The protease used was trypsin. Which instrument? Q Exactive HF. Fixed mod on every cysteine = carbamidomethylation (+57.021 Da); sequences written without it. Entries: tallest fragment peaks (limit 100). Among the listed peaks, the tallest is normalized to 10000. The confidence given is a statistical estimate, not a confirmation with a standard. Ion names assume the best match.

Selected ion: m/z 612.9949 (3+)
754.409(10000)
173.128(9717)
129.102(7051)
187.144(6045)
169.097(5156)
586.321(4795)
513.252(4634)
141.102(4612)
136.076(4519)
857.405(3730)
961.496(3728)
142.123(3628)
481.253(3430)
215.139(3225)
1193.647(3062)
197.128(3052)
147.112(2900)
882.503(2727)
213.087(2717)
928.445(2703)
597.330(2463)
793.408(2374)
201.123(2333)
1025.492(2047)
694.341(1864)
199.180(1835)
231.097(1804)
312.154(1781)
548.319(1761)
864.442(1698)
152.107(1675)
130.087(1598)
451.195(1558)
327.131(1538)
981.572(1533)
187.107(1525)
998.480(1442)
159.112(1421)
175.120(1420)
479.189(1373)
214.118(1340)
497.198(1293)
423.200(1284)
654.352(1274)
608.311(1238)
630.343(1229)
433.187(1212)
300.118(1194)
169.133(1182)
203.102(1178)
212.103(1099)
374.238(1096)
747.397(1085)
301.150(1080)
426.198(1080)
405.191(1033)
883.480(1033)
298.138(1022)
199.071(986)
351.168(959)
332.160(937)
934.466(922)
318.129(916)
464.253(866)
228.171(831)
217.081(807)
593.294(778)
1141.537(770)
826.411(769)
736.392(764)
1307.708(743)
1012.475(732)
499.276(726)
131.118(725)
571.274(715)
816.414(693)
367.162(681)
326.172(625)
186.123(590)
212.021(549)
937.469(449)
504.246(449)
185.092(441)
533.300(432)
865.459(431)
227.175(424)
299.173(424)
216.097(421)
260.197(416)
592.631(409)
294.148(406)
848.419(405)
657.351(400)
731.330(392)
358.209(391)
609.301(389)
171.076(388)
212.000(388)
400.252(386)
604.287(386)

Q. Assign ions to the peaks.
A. 129.10 y1-H2O; 130.09 y1-NH3; 147.11 y1; 187.14 a2; 197.13 b2-H2O; 215.14 b2; 260.20 y2; 300.12 int. TES-H2O; 301.15 int. SVN; 312.15 int. PDV; 318.13 int. TES; 326.17 b3-H2O; 327.13 int. NPD; 374.24 y3; 426.20 int. VNPD; 586.32 y5; 597.33 y11^2+; 608.31 int. PAPDNI; 654.35 y12^2+; 657.35 y6; 736.39 y7-H2O; 747.40 y14^2+; 754.41 y7; 882.50 y8; 937.47 b9-H2O; 981.57 y9; 1193.65 y11; 1307.71 y12

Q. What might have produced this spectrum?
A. LTESVNPDVKPAPDNIK
How sure: high, 99%

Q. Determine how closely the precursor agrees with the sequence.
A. The m/z calculates to 612.9949, so the error is 0.0 ppm.

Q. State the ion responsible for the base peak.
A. It is y7 at m/z 754.409: the last 7 residues (PAPDNIK), charge 1+.